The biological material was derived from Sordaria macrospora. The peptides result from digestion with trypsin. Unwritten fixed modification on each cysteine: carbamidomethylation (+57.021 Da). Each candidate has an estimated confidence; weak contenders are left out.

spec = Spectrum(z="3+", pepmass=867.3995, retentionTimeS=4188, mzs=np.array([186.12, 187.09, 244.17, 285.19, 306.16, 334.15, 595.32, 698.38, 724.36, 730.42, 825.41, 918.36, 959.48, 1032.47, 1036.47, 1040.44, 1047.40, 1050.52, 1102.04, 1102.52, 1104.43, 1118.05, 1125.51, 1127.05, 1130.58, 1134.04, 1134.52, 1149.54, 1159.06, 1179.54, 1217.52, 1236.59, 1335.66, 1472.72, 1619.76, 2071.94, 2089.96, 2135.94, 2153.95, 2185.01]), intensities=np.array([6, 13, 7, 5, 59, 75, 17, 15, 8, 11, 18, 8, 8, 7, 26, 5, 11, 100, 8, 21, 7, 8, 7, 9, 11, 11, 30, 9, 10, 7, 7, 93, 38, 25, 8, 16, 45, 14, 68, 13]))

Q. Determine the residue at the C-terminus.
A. Arginine [R].

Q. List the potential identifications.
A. FWLGTM[Oxidation]NDFHVGEPQTEGSLYR [near certain]

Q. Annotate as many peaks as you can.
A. a(2) (306.16); b(2) (334.15); y(5) (595.32); y(6) (724.36); y(7) (825.41); y(18)-NH3++ (1040.44); y(9) (1050.52); y(20)-NH3++ (1125.51); y(20)++ (1134.04); y(10) (1179.54); y(11) (1236.59); y(12) (1335.66); y(13) (1472.72); y(14) (1619.76); y(19)-CH4SO (2089.96); y(19)-H2O (2135.94); y(19) (2153.95)

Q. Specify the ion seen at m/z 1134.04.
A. The peak at m/z 1134.04 is the ion y(20)++, which here means the last 20 residues (LGTMNDFHVGEPQTEGSLYR), charge 2+.

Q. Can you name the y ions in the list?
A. y5, y6, y7, y9, y10, y11, y12, y13, y14, y19 and y20.